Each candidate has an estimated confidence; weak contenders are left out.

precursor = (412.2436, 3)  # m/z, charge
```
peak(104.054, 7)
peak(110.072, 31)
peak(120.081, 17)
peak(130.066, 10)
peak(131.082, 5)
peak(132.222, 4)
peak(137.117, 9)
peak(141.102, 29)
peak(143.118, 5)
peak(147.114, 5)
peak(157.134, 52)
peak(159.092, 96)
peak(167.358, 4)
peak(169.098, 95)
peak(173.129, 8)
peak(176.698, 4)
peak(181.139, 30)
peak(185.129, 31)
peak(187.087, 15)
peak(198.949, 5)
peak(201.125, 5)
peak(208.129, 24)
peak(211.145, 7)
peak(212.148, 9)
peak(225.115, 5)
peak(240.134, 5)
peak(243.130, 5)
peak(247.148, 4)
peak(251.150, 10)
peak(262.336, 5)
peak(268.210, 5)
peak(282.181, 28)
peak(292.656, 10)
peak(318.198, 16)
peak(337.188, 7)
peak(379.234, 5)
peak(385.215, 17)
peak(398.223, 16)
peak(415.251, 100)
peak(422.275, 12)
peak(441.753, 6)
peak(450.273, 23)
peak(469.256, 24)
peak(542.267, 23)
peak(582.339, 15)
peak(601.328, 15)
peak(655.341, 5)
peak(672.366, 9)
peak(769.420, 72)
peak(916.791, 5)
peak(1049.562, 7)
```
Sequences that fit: {"LAPALPAWPHR(+6.02)": "confident"}
Modified residues: a heavy SILAC label on R11
Chemical formula: C53[13C]6H89N17O12
Error: +1.0 ppm
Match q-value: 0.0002
Species: Homo sapiens
Observed mass: 1233.709 Da
Fragment assignments: 181.139 (y_1+), 318.198 (y_2+), 415.251 (y_3+), 208.129 (y_3++), 601.328 (y_4+), 672.366 (y_5+), 769.420 (y_6+), 385.215 (y_6++), 441.753 (y_7++), 185.129 (b_2+), 282.181 (b_3+), 398.223 (y_3-NH3+), 292.656 (y_4-NH3++), 655.341 (y_5-NH3+), 157.134 (a_2+), 141.102 (int. AP-CO), 169.098 (int. AP), 211.145 (int. LP), 240.134 (int. APA), 379.234 (int. PALP), 450.273 (int. PALPA), 110.072 (imm. H), 159.092 (imm. W)

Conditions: The sample comes from Homo sapiens. Sample conditions: strain: SNU-1; material: cells; health: stomach cancer; fraction: fraction 7. Proteins were digested with trypsin. Measured on Q Exactive (HCD).